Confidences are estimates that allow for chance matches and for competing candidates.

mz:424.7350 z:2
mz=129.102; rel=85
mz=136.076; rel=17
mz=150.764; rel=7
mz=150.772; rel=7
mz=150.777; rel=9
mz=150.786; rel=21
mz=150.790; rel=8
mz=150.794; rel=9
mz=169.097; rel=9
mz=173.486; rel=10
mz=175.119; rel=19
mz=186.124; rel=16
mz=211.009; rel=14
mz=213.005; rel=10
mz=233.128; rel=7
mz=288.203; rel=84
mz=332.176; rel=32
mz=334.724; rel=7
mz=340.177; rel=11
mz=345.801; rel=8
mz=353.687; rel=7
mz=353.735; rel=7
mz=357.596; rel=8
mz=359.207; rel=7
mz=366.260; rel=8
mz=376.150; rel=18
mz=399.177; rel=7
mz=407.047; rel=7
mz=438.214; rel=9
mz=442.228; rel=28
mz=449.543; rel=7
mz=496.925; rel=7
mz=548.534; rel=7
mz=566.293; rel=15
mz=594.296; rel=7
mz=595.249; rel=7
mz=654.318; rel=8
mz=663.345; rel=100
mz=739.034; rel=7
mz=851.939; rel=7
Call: GKPYDIR (prob. 0.95)
Elemental formula: C38H61N11O11
Precursor error: +0.3 ppm
Matched intensity: 46%
Cleavages seen: 4 of 6
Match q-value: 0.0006
Organism: Chlamydomonas reinhardtii
Precursor neutral mass: 847.455 Da
Stretches of unproven order: G1-K2, Y4-D5
Ion assignments:
mz=129.102; rel=85; ann=none
mz=136.076; rel=17; ann=imm. Y
mz=150.764; rel=7; ann=none
mz=150.772; rel=7; ann=none
mz=150.777; rel=9; ann=none
mz=150.786; rel=21; ann=none
mz=150.790; rel=8; ann=none
mz=150.794; rel=9; ann=none
mz=169.097; rel=9; ann=b2-NH3
mz=173.486; rel=10; ann=none
mz=175.119; rel=19; ann=y1
mz=186.124; rel=16; ann=b2
mz=211.009; rel=14; ann=none
mz=213.005; rel=10; ann=none
mz=233.128; rel=7; ann=none
mz=288.203; rel=84; ann=y2
mz=332.176; rel=32; ann=y5 2+
mz=334.724; rel=7; ann=none
mz=340.177; rel=11; ann=none
mz=345.801; rel=8; ann=none
mz=353.687; rel=7; ann=none
mz=353.735; rel=7; ann=none
mz=357.596; rel=8; ann=none
mz=359.207; rel=7; ann=none
mz=366.260; rel=8; ann=none
mz=376.150; rel=18; ann=internal PYD
mz=399.177; rel=7; ann=none
mz=407.047; rel=7; ann=none
mz=438.214; rel=9; ann=none
mz=442.228; rel=28; ann=none
mz=449.543; rel=7; ann=none
mz=496.925; rel=7; ann=none
mz=548.534; rel=7; ann=none
mz=566.293; rel=15; ann=y4
mz=594.296; rel=7; ann=none
mz=595.249; rel=7; ann=none
mz=654.318; rel=8; ann=none
mz=663.345; rel=100; ann=y5
mz=739.034; rel=7; ann=none
mz=851.939; rel=7; ann=none

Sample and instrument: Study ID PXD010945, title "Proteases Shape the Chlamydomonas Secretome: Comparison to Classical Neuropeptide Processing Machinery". Organism(s): Chlamydomonas reinhardtii. The sample: material: soluble secretome of mating gametes; extract: SDS-PAGE gel slice, tryptic digest. Peptides were produced with trypsin as the protease. Measurements were performed with Orbitrap Fusion as the instrument.